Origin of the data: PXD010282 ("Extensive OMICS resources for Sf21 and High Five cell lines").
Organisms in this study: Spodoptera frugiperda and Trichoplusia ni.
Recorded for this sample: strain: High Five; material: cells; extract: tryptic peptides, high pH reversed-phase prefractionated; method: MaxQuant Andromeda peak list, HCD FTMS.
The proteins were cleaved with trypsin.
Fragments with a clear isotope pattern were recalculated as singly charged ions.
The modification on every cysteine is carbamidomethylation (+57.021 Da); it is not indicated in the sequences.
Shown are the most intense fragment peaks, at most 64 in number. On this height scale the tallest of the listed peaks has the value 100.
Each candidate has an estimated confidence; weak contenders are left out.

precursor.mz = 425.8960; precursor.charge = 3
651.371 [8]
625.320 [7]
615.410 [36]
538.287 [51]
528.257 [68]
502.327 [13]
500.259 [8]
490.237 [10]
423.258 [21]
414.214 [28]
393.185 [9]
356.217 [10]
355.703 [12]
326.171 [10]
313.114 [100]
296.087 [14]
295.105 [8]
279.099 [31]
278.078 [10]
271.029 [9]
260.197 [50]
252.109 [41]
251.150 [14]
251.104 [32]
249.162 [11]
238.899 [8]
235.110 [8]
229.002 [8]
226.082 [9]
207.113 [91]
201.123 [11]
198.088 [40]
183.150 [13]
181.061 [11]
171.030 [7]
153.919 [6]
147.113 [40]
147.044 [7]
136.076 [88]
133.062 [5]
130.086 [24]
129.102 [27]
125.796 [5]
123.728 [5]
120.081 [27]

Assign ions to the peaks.
147.11  y1
260.20  y2
423.26  y3
538.29  y4
651.37  y5
414.21  b3
528.26  b4
129.10  y1-H2O
130.09  y1-NH3
249.16  a2
500.26  a4
326.17  internal PLD
136.08  imm Y

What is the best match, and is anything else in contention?
YIHNPLDYLK
Estimated confidence: almost certain

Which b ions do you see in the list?
b3 and b4.